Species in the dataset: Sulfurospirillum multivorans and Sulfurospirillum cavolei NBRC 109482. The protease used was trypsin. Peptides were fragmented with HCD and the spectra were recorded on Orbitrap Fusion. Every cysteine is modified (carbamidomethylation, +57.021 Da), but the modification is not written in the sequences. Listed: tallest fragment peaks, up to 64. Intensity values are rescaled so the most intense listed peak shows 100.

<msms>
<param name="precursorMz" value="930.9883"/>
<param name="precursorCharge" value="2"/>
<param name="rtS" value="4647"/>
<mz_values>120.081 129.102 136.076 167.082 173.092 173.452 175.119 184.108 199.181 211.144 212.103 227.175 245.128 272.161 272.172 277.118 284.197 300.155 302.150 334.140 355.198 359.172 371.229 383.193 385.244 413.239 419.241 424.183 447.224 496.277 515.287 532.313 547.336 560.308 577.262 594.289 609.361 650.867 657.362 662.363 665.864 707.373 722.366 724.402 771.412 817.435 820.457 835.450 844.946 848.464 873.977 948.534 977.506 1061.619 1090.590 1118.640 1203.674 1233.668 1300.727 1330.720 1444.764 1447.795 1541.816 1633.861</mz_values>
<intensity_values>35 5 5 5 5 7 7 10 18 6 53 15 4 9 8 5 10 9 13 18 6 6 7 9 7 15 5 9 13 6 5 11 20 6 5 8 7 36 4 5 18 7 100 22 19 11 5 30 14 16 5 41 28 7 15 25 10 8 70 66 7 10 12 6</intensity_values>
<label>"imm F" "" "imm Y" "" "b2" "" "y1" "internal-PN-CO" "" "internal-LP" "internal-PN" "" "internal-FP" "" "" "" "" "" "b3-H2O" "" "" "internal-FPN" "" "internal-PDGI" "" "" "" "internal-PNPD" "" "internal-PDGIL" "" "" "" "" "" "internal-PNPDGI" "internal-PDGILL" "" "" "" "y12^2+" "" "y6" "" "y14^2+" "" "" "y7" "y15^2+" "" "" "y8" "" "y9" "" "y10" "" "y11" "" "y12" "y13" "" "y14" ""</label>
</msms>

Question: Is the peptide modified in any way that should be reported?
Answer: None to report.

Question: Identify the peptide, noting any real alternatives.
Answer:
1. ATFPNPDGILLPGMYVR | 99%
Probably mixed in: LLGEFPLIESVDKFPR, 2+, precursor 930.52. Ions: b2 227.175, y2 272.172, b3 284.197, b4 413.239, y3 419.241, y4 547.336, b5 560.308, b6 657.362, y5 662.363, y7 848.464, y8 977.506, y9 1090.590, y10 1203.674, y11 1300.727, y12 1447.795, y14 1633.861